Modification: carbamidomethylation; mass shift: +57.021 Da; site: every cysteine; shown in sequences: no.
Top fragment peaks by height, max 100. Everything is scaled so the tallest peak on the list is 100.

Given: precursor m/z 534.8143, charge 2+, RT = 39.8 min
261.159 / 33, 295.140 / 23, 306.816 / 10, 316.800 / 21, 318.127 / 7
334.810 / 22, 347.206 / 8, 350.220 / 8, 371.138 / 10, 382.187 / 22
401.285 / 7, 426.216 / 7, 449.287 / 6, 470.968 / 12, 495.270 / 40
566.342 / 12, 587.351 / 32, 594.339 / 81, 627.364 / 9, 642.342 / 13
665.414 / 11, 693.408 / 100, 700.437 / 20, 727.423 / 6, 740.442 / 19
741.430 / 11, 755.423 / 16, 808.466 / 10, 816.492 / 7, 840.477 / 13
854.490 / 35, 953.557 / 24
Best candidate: LFPFHLVVP, probability 0.98
Modifications: none | Calculated mass: 1067.6168 Da | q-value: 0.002 | Source protein: TIGR04552 family protein (MXAN_4858, Q1D2V7) | Precursor neutral mass: 1067.614 Da | Order not fixed by the main ion series: L1-F2, P3-H5
Peaks accounted for:
808.466	y7
261.159	b2 +LF
642.342	b5 +PFH
755.423	b6 +L
854.490	b7 +V
953.557	b8 +V
727.423	a6
350.220	int(HLV)
382.187	int(PFH)
449.287	int(HLVV)
495.270	int(PFHL)
594.339	int(PFHLV)
693.408	int(PFHLVV)

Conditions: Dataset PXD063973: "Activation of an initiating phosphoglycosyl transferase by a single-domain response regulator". Species: Myxococcus xanthus DK 1622. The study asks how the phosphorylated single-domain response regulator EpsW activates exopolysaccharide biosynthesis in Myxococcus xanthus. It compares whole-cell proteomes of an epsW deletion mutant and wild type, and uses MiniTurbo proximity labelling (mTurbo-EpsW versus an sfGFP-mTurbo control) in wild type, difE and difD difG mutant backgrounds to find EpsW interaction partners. The proteins were cleaved with trypsin. Instrument and fragmentation method: Orbitrap Exploris 480, HCD.